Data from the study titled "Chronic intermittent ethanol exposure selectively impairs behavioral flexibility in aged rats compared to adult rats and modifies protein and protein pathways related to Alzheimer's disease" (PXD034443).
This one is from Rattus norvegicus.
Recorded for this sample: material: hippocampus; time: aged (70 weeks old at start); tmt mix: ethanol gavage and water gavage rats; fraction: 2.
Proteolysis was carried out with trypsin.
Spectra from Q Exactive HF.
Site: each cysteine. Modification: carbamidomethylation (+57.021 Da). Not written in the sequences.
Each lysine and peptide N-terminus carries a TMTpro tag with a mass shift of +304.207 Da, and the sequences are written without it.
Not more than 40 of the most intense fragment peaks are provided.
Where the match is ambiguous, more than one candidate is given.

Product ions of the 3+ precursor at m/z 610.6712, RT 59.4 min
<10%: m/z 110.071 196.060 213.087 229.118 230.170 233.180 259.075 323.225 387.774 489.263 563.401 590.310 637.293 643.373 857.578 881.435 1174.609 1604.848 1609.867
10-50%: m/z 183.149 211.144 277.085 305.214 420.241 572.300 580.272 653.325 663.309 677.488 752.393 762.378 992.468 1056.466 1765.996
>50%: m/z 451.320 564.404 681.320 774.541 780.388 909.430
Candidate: DCTVEM[Oxidation]PILK
Confidence: 99%
Other contenders: nothing close
Modifications: oxidation on M6 | Molecular formula: C67[13C]14H138N14[15N]4O24S2 | Error: -0.3 ppm | Bond coverage: 9 of 9 | Neutral mass: 1828.992 Da | Order not shown by the fragments: none
Matched peaks: 183.149: int PI-CO, 211.144: int PI, 229.118: int VE, 259.075: int EM[Oxidation]-H2O, 277.085: int EM[Oxidation], 305.214: whole tag, 387.774: y4(2+), 420.241: b1, 451.320: y1, 564.404: y2, 580.272: b2, 653.325: a3, 663.309: b3-H2O, 677.488: y3, 681.320: b3, 752.393: a4, 762.378: b4-H2O, 774.541: y4, 780.388: b4, 857.578: y5-CH4SO, 881.435: a5, 909.430: b5, 992.468: b6-CH4SO, 1056.466: b6